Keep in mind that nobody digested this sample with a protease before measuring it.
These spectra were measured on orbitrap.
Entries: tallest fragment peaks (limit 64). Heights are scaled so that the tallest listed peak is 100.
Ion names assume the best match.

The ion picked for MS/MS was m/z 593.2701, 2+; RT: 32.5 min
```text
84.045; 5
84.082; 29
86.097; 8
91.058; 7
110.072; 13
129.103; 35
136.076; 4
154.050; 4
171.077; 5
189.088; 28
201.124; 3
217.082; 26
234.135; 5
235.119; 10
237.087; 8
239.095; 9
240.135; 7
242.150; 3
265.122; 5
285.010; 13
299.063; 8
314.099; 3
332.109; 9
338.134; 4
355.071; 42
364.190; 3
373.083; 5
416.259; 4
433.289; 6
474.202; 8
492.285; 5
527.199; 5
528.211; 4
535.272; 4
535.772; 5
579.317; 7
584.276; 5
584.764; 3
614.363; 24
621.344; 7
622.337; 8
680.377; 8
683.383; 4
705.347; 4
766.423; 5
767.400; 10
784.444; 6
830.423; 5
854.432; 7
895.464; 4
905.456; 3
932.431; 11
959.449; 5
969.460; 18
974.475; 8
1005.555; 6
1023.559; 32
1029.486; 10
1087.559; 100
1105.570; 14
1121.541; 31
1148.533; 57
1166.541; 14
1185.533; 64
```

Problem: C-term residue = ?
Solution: V, valine.

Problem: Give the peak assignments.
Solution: 265.122 -> y2, 364.190 -> y3, 492.285 -> y4, 579.317 -> y5, 767.400 -> y7, 854.432 -> y8, 969.460 -> y9, 217.082 -> b2, 332.109 -> b3, 201.124 -> y2-CH4SO, 905.456 -> y9-CH4SO, 314.099 -> b3-H2O, 189.088 -> a2, 584.764 -> parent-NH3 2+, 1185.533 -> parent, 84.045 -> imm(E-H2O), 84.082 -> imm(K-NH3)

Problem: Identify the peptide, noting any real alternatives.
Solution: SEDSSTSKVM[Oxidation]V (prob. 99%)